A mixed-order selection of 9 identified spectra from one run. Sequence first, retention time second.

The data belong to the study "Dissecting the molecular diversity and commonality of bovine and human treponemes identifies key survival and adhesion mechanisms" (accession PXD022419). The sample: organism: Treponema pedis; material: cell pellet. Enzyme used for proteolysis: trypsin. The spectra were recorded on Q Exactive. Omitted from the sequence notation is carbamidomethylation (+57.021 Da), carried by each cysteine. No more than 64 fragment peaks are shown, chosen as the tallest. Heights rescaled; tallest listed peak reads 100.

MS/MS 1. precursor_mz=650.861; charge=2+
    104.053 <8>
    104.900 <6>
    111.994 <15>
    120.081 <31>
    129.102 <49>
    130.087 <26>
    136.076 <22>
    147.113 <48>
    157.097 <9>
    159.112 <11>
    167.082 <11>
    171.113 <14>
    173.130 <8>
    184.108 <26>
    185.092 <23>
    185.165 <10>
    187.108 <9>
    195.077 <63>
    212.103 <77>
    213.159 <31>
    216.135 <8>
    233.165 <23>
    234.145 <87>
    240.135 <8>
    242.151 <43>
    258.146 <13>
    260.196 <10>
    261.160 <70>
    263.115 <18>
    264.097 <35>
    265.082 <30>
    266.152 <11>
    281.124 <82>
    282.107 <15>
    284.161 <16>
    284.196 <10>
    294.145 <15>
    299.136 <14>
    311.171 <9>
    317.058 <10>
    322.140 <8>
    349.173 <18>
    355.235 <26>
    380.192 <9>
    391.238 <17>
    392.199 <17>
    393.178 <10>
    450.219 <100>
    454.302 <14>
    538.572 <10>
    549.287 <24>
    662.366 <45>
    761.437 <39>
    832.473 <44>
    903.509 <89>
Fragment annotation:
mz,ion
129.102,y_1-H2O
130.087,y_1-NH3
147.113,y_1
157.097,internal PS-CO
159.112,internal SV-CO
167.082,internal PS-H2O
171.113,internal VA
184.108,a_2
185.092,internal PS
185.165,internal VL-CO
187.108,internal SV
195.077,b_2-NH3
212.103,b_2
213.159,internal VL
216.135,y_2-H2O
234.145,y_2
240.135,internal SVA-H2O
242.151,internal VAA
258.146,internal SVA
266.152,internal PSV-H2O
281.124,b_3-H2O
282.107,b_3-NH3
284.161,internal PSV
284.196,internal AVL
299.136,b_3
349.173,y_3
355.235,internal AAVL
380.192,b_4-H2O
450.219,y_4
549.287,y_5
662.366,y_6
761.437,y_7
832.473,y_8
903.509,y_9
ID: NPSVAAVLVTDSK
Certainty: confident, 99%
tR = 41.4 min

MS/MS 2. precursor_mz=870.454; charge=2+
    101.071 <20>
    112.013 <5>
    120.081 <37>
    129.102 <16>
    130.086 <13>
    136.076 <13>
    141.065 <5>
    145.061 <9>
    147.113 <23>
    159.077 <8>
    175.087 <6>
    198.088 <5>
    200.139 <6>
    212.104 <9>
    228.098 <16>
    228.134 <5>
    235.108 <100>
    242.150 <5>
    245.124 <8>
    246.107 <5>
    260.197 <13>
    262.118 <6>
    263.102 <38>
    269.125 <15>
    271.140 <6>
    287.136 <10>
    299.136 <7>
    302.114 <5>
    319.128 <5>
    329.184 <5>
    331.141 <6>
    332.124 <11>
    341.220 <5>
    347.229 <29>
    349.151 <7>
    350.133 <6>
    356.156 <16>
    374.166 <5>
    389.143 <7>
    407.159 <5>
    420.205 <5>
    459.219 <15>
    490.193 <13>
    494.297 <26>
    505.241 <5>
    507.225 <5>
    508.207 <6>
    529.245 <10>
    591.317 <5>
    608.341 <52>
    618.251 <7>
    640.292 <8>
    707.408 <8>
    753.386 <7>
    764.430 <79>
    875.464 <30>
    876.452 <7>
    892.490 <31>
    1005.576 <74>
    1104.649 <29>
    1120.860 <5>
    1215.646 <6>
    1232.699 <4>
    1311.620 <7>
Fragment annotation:
mz,ion
101.071,imm(Q)
120.081,imm(F)
129.102,y_1-H2O
130.086,y_1-NH3
141.065,internal GT-H2O
145.061,internal SG
147.113,y_1
159.077,internal GT
200.139,internal QV-CO
228.098,internal SGT-H2O
228.134,internal QV
235.108,a_2
242.150,internal LQ
246.107,internal SGT
260.197,y_2
262.118,internal NF
263.102,b_2
269.125,internal GTQ-H2O
271.140,internal GVN
287.136,internal GTQ
329.184,internal TQV
331.141,internal NFS-H2O
332.124,b_3-H2O
341.220,internal QVL
347.229,y_3
349.151,internal NFS
350.133,b_3
374.166,internal SGTQ
389.143,b_4-H2O
407.159,b_4
490.193,b_5-H2O
494.297,y_4
508.207,b_5
591.317,y_5-NH3
608.341,y_5
618.251,b_6-H2O
707.408,y_6
764.430,y_7
875.464,y_8-NH3
892.490,y_8
1005.576,y_9
1104.649,y_10
1232.699,y_11
ID: DFSGTQVLQGVNFSLK
Certainty: confident, 99%
tR = 64.1 min

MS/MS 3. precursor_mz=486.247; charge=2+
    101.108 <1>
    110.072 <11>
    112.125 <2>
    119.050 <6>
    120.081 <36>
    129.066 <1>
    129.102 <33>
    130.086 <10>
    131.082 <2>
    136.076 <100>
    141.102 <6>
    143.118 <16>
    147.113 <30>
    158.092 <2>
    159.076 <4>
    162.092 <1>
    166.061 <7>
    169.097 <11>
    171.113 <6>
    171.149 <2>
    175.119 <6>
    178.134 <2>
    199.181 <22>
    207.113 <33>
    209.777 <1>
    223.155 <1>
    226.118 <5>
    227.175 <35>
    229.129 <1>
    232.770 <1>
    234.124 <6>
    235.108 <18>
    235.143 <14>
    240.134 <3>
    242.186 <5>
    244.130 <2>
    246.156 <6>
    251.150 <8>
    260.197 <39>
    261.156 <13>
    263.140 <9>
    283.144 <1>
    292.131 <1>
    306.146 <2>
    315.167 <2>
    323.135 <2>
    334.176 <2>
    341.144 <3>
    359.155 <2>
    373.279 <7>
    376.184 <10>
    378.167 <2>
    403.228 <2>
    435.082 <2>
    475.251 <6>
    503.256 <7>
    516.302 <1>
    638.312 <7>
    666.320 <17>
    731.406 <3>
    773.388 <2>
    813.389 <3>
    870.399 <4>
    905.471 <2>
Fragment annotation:
mz,ion
101.108,imm(K)
129.102,y_1-H2O
130.086,y_1-NH3
136.076,imm(Y)
147.113,y_1
207.113,a_2
235.108,b_2
244.130,y_2-NH3
261.156,y_2
334.176,b_3
359.155,y_3-NH3
376.184,y_3
378.167,internal YVD
475.251,y_4
638.312,y_5
ID: YAVYVDNK
Certainty: confident, 99%
Probably mixed in: TGFYQEAR (2+, m/z 486.23): b_2 159.076, y_1 175.119, y_2 246.156, b_3 306.146, y_4 503.256, y_5 666.320, y_6 813.389
tR = 26.8 min

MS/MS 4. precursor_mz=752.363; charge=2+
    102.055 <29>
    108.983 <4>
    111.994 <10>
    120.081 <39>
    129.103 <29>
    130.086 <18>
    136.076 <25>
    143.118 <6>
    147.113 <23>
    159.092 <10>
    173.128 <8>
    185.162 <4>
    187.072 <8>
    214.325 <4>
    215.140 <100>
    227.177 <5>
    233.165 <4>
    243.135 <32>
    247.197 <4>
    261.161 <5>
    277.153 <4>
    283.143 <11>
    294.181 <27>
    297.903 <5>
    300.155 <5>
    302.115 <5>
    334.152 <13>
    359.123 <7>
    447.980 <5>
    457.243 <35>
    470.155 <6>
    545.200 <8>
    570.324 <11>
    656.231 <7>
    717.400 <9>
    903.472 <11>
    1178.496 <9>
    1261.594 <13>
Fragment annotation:
mz,ion
102.055,imm(E)
120.081,imm(F)
129.103,y_1-H2O
130.086,y_1-NH3
136.076,imm(Y)
147.113,y_1
159.092,imm(W)
187.072,internal EG
215.140,a_2
233.165,internal FI-CO
243.135,b_2
261.161,internal FI
277.153,y_2-NH3
294.181,y_2
300.155,b_3
302.115,internal DW
334.152,internal WF
359.123,internal GGED
457.243,y_3
570.324,y_4
717.400,y_5
903.472,y_6
1261.594,y_10
ID: IEGGEDWFIYFK
Certainty: confident, 99%
tR = 67.0 min

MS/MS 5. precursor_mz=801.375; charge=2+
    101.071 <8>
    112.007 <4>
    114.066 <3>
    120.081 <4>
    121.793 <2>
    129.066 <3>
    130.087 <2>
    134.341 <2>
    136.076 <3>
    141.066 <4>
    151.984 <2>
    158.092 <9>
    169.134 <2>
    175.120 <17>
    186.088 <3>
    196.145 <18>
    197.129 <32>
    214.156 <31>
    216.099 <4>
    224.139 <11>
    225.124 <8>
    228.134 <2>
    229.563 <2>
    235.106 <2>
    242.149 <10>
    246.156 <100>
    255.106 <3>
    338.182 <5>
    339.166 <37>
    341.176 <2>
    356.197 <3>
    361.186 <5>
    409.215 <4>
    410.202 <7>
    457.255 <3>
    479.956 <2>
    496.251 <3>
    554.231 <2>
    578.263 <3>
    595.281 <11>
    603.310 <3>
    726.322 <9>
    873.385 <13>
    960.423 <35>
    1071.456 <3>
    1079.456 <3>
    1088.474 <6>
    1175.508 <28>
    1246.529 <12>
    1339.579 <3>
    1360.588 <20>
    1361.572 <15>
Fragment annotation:
mz,ion
101.071,a_1
120.081,imm(F)
136.076,imm(Y)
158.092,y_1-NH3
175.120,y_1
186.088,internal NA
214.156,a_2
216.099,internal SQ
224.139,b_2-H2O
225.124,b_2-NH3
228.134,internal LN
235.106,internal SF
242.149,b_2
246.156,y_2
338.182,b_3-H2O
339.166,b_3-NH3
356.197,b_3
361.186,y_3
409.215,b_4-H2O
410.202,b_4-NH3
496.251,b_5-H2O
578.263,y_5-NH3
595.281,y_5
726.322,y_6
873.385,y_7
960.423,y_8
1071.456,y_9-NH3
1088.474,y_9
1175.508,y_10
1246.529,y_11
1339.579,b_12-NH3
1360.588,y_12
ID: QLNASQSFMYADAR
Certainty: confident, 99%
tR = 41.4 min

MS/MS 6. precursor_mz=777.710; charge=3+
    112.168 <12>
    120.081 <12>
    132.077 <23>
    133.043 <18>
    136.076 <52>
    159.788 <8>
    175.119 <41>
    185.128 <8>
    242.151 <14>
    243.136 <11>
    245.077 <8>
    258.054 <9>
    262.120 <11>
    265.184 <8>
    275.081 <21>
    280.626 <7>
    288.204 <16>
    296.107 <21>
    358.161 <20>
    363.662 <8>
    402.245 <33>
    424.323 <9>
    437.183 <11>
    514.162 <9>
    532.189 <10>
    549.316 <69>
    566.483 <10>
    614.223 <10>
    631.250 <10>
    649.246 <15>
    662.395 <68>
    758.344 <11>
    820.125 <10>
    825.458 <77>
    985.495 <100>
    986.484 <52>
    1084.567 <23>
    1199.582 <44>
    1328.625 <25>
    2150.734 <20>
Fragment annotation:
mz,ion
120.081,imm(F)
133.043,imm(C(cam))
136.076,imm(Y)
175.119,y_1
185.128,internal AL
242.151,internal IGA
243.136,internal LE
245.077,internal ED
258.054,b_2-NH3
262.120,internal FN
275.081,b_2
288.204,y_2
358.161,internal LED
402.245,y_3
437.183,internal CYL
532.189,b_5-H2O
549.316,y_4
631.250,b_6-H2O
662.395,y_5
825.458,y_6
985.495,y_7
1084.567,y_8
1199.582,y_9
1328.625,y_10
ID: NCSSTVIGALEDVCYLFNIR
Certainty: confident, 99%
tR = 82.2 min

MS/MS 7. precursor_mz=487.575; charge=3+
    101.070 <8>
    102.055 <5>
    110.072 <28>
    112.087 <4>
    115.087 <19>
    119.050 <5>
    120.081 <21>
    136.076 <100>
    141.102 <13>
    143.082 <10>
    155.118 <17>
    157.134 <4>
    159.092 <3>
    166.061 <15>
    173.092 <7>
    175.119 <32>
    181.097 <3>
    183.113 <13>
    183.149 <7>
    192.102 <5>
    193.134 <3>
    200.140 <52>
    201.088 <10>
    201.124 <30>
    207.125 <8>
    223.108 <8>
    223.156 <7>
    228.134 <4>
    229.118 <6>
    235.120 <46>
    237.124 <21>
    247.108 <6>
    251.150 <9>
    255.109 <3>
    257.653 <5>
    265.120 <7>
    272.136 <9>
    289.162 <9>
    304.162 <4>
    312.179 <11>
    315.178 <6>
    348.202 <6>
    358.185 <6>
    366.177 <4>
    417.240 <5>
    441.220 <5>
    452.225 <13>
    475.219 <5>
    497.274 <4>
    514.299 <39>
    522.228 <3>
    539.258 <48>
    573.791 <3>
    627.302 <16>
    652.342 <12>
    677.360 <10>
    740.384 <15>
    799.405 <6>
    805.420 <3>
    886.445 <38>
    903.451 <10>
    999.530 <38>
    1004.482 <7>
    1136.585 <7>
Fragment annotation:
mz,ion
101.070,imm(Q)
102.055,imm(E)
112.087,imm(R-NH3)
136.076,imm(Y)
175.119,y_1
201.124,a_2
229.118,b_2
257.653,y_4 2+
304.162,y_2
417.240,y_3
475.219,b_4-H2O
497.274,y_4-NH3
514.299,y_4
677.360,y_5
805.420,y_6
ID: DLYTYQYPIER
Certainty: confident, 99%
Probably mixed in: NIPHLSFLSYNR (3+, m/z 487.59): b_2 228.134, y_2 289.162, y_3 452.225, y_4 539.258, y_5 652.342, y_6 799.405, y_7 886.445, y_8 999.530, y_9 1136.585
tR = 49.7 min

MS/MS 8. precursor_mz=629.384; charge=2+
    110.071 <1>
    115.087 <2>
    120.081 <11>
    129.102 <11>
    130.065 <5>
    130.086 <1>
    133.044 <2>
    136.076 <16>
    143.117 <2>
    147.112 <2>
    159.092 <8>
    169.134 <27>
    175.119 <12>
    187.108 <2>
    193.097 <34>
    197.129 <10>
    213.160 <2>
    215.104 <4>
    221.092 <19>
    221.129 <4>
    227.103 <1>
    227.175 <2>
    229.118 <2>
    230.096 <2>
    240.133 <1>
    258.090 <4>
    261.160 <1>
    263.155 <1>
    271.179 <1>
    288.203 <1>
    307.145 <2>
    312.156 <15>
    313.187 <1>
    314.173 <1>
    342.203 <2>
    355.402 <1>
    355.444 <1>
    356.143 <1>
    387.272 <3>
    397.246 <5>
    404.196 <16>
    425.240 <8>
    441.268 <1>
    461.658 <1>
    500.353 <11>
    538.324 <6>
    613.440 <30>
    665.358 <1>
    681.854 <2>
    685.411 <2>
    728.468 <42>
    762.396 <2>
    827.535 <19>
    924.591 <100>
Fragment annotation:
mz,ion
136.076,imm(Y)
169.134,internal PV-CO
175.119,y_1
187.108,internal VD-CO
193.097,a_2
197.129,internal PV
213.160,internal LV
215.104,internal VD
221.092,b_2
227.175,internal IL
229.118,internal DI
271.179,y_2-NH3
288.203,y_2
312.156,internal PVD
342.203,internal DIL
387.272,y_3
425.240,internal IPVD
500.353,y_4
538.324,internal PVDIL
613.440,y_5
728.468,y_6
827.535,y_7
924.591,y_8
ID: GYIPVDILVIR
Certainty: confident, 99%
tR = 64.1 min

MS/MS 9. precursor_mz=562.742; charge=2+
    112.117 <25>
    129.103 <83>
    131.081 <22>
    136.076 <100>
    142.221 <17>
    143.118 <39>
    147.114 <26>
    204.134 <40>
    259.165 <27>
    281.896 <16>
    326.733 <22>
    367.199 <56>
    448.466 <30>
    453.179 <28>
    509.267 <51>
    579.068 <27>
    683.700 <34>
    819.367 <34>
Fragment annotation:
mz,ion
129.103,y_1-H2O
131.081,a_2
136.076,imm(Y)
147.114,y_1
204.134,y_2
367.199,y_3
453.179,internal YM(ox)AA
509.267,y_5
819.367,y_7
ID: ASM(ox)YM(ox)AAYGK
Certainty: confident, 99%
tR = 26.5 min